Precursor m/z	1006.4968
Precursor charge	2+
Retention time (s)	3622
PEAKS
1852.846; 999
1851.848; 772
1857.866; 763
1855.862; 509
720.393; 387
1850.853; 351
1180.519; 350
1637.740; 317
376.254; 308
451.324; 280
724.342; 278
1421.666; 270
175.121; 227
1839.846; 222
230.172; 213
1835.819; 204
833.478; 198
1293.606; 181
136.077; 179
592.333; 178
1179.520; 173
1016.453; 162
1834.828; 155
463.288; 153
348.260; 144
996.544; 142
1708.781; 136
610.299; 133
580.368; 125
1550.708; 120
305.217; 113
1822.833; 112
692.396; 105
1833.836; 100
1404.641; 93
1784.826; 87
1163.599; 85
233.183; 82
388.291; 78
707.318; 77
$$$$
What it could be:
1) [TMTpro]-ASEQIYYENSQGYR, secure
PTMs: a TMTpro tag on the N-terminus
Bond coverage: 9 of 13
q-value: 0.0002
Measured neutral mass: 2010.979 Da
Assigned peaks: 136.077 = imm Y; 175.121 = y1; 305.217 = cleaved tag; 348.260 = a1; 376.254 = b1; 463.288 = b2; 592.333 = b3; 610.299 = y5; 692.396 = a4; 707.318 = y6-NH3; 720.393 = b4; 724.342 = y6; 833.478 = b5; 996.544 = b6; 1016.453 = y8; 1179.520 = y9

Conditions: Sample species: Mus musculus. Conditions of this sample: run type: fraction series; material: neocortex; fraction: basic pH fraction 42. Enzyme: trypsin. Tandem mass spectra were obtained on Orbitrap Exploris 480 by means of HCD fragmentation.